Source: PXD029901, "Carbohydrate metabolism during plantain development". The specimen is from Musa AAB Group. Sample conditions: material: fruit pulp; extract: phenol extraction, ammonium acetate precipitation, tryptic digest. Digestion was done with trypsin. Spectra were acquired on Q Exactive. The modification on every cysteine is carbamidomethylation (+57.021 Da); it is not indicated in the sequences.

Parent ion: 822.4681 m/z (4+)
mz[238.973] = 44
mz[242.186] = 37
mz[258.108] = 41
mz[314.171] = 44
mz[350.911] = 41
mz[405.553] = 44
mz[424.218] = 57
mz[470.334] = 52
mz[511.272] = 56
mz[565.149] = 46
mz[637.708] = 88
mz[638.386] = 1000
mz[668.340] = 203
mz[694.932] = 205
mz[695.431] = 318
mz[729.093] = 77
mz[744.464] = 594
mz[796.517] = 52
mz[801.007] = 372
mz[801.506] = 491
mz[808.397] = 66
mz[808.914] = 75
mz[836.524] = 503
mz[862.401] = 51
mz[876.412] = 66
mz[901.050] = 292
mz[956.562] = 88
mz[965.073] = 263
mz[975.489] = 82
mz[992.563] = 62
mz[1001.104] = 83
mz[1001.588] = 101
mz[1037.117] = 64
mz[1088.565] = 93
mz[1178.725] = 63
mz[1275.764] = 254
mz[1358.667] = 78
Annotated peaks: 796.517 is y7, 1178.725 is y10 +PWV, 1275.764 is y11 +P, 638.386 is y11(2+), 694.932 is y12(2+) +I, 744.464 is y13(2+) +V, 801.007 is y14(2+) +I, 836.524 is y15(2+) +A, 901.050 is y16(2+) +E, 965.073 is y17(2+) +Q, 242.186 is b2 +LK, 876.412 is b8, 975.489 is b9 +V, 1088.565 is b10 +I, 956.562 is y17-NH3(2+), 258.108 is int. QE, 314.171 is int. EAI, 695.431 is y12(2+) M+1, 801.506 is y14(2+) M+1
What it could be:
  LKDGAFEDVIKAAQEAIVIPPWVALAIRPR: 0.45
  LKDGAFEDVIQAAQEAIVIPPWVALAIRPR: 0.45
The fragments do not clearly separate these candidates.
Measured neutral mass: 3285.843 Da